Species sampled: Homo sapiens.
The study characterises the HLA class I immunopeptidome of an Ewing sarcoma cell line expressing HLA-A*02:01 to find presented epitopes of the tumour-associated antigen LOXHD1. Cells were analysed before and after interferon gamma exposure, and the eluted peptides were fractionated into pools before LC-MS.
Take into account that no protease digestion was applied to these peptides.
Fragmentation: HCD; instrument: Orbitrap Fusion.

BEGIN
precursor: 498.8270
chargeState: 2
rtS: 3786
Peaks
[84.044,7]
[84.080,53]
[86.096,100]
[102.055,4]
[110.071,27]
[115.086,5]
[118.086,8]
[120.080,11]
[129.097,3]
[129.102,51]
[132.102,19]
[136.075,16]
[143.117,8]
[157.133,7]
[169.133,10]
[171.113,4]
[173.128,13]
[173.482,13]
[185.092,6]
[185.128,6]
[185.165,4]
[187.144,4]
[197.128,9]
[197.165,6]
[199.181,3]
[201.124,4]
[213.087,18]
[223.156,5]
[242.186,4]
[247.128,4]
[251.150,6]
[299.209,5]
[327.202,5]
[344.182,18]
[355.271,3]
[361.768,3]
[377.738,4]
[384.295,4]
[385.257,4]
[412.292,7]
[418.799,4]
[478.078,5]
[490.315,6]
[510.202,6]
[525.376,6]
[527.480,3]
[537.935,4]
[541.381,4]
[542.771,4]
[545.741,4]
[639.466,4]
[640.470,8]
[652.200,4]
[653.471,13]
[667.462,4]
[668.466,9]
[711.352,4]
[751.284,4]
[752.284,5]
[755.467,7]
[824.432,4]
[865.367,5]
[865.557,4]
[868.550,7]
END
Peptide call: KLLKGIPDL (99%)
Modifications: none | Calculated mass: 995.6379 Da | Intensity explained: 40% | Cleavages seen: 6 of 8 | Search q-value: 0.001 | Species: Homo sapiens | Order not fixed by the main ion series: K4-I6
Annotated peaks:
K-NH3 immonium: 84.080
L/I immonium: 86.096
y(1): 132.102
b(2): 242.186
y(2): 247.128
internal-LKG: 299.209
y(3): 344.182
b(3): 355.271
internal-LLKG: 412.292
prec-NH3^2: 490.315
b(6): 653.471
y(7): 755.467
b(8): 865.557
y(8): 868.550